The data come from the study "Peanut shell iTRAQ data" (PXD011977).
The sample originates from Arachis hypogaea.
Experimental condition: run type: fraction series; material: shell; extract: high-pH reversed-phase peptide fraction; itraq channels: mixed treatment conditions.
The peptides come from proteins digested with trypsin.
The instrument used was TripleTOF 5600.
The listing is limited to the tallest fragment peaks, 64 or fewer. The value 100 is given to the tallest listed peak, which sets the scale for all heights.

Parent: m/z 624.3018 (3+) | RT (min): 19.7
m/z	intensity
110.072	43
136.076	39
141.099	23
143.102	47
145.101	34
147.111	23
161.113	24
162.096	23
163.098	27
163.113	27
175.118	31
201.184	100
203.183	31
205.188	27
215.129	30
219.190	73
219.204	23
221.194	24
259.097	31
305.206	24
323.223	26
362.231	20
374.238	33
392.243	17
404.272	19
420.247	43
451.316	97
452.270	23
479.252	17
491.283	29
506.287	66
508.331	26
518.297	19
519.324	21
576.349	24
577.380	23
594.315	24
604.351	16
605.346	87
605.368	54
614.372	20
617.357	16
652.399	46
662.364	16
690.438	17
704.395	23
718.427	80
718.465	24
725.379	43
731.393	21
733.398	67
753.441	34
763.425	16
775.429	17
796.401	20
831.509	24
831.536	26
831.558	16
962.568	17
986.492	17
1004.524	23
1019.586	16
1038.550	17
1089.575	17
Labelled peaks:
175.118 → y1
518.297 → y4
617.357 → y5
704.395 → y6
775.429 → y7
725.379 → b4
796.401 → b5
986.492 → y10-H2O
Match: (+304.21)-FSADAAGGDASVELTR
Assignment confidence: 0.90
Competing matches: nothing close
PTMs: an iTRAQ 8-plex tag on the N-terminus
Calculated mass: 1869.9375 Da
Bonds covered: 7 of 15
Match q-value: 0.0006
Order taken from the database: F1-D4, A6-D9, E13-T15